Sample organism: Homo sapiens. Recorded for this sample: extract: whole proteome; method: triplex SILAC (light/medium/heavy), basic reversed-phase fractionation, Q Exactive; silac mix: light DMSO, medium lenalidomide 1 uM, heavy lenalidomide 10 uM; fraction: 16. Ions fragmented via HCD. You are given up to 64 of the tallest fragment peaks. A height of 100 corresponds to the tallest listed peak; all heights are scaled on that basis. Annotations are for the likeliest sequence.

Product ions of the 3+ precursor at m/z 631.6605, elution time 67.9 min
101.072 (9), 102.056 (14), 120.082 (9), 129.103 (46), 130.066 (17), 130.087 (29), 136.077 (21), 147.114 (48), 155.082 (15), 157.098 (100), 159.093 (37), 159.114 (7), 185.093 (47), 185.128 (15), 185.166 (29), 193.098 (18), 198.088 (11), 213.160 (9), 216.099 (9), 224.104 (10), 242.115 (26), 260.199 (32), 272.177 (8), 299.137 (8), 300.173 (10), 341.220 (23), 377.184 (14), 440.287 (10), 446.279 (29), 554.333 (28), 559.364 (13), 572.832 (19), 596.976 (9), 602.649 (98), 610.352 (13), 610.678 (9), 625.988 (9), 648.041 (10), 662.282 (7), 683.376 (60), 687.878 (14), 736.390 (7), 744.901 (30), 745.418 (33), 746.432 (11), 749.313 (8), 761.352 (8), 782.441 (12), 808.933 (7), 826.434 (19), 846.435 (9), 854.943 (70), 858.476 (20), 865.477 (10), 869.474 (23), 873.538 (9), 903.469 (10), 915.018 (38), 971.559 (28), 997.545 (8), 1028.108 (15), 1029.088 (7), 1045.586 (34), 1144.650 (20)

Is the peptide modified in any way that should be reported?
None.

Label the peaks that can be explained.
102.06 is immonium E, 129.10 is y1-H2O, 130.09 is y1-NH3, 136.08 is immonium Y, 147.11 is y1, 155.08 is int(PG), 157.10 is a2, 159.09 is immonium W, 185.09 is b2, 198.09 is int(NT-H2O), 216.10 is int(NT), 224.10 is b3-H2O, 242.12 is b3, 260.20 is y2, 272.18 is int(WI-CO), 300.17 is int(WI), 446.28 is y3, 559.36 is y4, 572.83 is y9^2+, 602.65 is y15^3+, 625.99 is p-NH3^3+, 662.28 is int(PGYNTE), 687.88 is y11^2+, 736.39 is y12-NH3^2+, 744.90 is y12^2+, 749.31 is b7, 826.43 is y13^2+, 846.44 is y14-NH3^2+, 854.94 is y14^2+, 873.54 is y6, 903.47 is y15^2+, 1045.59 is y8, 1144.65 is y9

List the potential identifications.
SPGYNTEVGDKWIWLK, 99%